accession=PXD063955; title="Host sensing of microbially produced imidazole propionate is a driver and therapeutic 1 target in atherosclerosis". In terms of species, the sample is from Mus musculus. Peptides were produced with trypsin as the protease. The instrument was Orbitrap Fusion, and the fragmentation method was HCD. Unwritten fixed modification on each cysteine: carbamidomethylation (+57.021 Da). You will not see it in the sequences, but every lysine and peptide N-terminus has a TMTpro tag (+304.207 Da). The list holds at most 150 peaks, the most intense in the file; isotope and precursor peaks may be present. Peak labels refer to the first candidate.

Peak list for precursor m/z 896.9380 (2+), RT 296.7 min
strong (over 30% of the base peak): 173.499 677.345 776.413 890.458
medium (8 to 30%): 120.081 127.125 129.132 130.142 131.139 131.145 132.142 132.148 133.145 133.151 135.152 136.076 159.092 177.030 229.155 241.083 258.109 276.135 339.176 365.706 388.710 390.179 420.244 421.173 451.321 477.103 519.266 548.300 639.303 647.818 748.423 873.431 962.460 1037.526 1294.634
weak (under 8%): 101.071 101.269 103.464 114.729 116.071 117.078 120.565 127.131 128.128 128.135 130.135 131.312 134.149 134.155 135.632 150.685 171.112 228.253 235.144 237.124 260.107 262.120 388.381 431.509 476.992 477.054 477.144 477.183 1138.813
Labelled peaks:
- y2, 237.124
- b1, 420.244
- b2, 548.300
- b3, 677.345
- b4, 776.413
- b5, 890.458
- b6, 1037.526
- b8, 1294.634
- b5-NH3, 873.431
- a4, 748.423
- VA internal, 171.112
- QE internal, 258.109
- NF internal, 262.120
- FQ internal, 276.135
- NFQ internal, 390.179
- QEY internal, 421.173
- immonium Q, 101.071
- immonium F, 120.081
- immonium Y, 136.076
- reporter, 127.125
- reporter, 127.131
- reporter, 128.128
- reporter, 128.135
- reporter, 129.132
- reporter, 130.135
- reporter, 130.142
- reporter, 131.139
- reporter, 131.145
- reporter, 132.142
- reporter, 132.148
- reporter, 133.145
- reporter, 133.151
- reporter, 134.149
- reporter, 134.155
- reporter, 135.152
Putative peptide: DQEVNFQEYVAF
Conf.: firm, 99%
Calculated monoisotopic mass: 1791.8640 Da | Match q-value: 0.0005 | Specificity: one end was not made by the enzyme